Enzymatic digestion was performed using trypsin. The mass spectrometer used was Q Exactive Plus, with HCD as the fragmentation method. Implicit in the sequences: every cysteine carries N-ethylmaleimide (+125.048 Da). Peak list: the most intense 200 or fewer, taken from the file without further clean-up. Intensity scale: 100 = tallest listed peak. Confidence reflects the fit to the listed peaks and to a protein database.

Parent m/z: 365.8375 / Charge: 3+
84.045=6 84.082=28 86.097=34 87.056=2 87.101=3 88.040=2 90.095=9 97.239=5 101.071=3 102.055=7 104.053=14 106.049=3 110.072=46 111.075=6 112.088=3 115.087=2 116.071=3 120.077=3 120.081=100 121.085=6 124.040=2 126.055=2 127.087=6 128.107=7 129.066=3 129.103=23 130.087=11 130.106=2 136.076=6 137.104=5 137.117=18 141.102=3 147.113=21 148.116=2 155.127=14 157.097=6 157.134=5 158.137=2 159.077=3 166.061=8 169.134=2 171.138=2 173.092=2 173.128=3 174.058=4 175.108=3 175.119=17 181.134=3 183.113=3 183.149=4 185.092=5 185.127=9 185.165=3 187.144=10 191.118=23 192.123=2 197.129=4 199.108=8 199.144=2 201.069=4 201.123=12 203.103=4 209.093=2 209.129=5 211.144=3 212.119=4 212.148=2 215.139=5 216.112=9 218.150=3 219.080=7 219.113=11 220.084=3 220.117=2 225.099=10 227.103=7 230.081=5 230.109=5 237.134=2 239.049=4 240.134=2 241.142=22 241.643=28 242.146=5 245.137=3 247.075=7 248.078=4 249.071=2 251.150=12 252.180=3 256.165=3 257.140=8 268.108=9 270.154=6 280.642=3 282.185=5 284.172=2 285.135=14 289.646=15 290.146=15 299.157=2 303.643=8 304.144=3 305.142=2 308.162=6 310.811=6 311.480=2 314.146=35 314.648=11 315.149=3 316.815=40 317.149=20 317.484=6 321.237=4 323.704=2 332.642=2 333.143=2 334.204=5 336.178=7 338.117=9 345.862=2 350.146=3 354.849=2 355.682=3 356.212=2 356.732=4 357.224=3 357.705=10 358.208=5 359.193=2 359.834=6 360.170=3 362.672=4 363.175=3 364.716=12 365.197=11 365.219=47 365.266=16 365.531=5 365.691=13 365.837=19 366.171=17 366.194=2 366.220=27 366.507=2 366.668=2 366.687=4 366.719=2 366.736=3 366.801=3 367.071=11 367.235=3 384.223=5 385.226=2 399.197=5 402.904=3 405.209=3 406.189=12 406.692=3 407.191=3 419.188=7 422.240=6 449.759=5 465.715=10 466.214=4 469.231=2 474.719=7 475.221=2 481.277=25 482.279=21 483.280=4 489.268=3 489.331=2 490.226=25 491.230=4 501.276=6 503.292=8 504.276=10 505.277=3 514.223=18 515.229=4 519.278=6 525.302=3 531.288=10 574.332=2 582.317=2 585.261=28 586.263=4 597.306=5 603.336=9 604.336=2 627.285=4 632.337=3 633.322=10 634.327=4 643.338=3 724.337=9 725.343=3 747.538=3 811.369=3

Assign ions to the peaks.
84.045 is imm E-H2O | 88.040 is imm D | 102.055 is imm E | 110.072 is imm H | 111.075 is imm H+i | 112.088 is imm R-NH3 | 120.081 is imm F | 121.085 is imm F+i | 175.119 is y1 | 257.140 is a2 | 285.135 is b2 | 303.643 is b5^2 | 304.144 is b5^2+i | 305.142 is y5-H2O^2 | 314.146 is y5^2 | 314.648 is y5^2+i | 315.149 is y5^2+2i | 316.815 is y8^3 | 317.149 is y8^3+i | 317.484 is y8^3+2i | 359.834 is precursor-H2O^3 | 360.170 is precursor-H2O^3+i | 362.672 is y6^2 | 363.175 is y6^2+i | 365.837 is precursor^3 | 366.171 is precursor^3+i | 366.507 is precursor^3+2i | 406.189 is y7^2 | 406.692 is y7^2+i | 407.191 is y7^2+2i | 419.188 is y3 | 465.715 is y8-H2O^2 | 466.214 is y8-H2O^2+i | 474.719 is y8^2 | 475.221 is y8^2+i | 490.226 is y4 | 491.230 is y4+i | 627.285 is y5 | 724.337 is y6 | 725.343 is y6+i | 811.369 is y7

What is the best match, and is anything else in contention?
FHSPHAEDR (99%)